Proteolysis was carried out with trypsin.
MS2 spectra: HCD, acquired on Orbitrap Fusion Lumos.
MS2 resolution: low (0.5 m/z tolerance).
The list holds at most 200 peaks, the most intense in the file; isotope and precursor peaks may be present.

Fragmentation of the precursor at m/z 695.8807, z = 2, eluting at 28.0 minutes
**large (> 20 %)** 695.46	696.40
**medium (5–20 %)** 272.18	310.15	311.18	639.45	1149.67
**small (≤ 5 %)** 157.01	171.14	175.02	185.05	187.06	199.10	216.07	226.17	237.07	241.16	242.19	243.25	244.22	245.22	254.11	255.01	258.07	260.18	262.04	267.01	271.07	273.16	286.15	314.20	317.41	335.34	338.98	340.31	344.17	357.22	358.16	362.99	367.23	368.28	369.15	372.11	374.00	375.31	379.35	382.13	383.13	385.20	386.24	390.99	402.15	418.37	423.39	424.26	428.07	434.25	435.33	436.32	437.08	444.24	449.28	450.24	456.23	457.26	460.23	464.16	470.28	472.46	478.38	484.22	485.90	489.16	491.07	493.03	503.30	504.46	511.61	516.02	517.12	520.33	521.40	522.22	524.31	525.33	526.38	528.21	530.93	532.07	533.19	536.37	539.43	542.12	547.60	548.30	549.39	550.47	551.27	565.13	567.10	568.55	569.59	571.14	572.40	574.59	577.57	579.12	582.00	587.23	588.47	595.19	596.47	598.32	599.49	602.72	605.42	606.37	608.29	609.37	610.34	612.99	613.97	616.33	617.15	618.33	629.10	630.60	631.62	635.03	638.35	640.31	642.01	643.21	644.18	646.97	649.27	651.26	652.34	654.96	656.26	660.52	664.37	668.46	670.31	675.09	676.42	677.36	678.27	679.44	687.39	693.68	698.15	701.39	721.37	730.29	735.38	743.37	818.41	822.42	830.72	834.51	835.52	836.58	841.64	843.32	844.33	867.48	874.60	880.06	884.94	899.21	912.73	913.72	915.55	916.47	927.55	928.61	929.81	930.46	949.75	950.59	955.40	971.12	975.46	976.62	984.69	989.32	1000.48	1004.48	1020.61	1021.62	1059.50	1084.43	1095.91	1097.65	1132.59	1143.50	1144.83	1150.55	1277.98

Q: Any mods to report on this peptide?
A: No, nothing to report.

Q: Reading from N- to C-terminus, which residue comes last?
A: Arginine, written R.

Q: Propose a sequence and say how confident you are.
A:
1. IKEADVASLTTSR, 99%

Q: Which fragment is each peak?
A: {"664.37": "y6", "735.38": "y7 +A", "834.51": "y8 +V", "1020.61": "y10 +AD", "1149.67": "y11 +E", "639.45": "y12^2 +K", "242.19": "b2 +IK", "656.26": "b6", "927.55": "b9 +ASL", "424.26": "b4-H2O", "638.35": "b6-H2O", "835.52": "y8 M+1", "928.61": "b9 M+1", "1021.62": "y10 M+1", "1150.55": "y11 M+1"}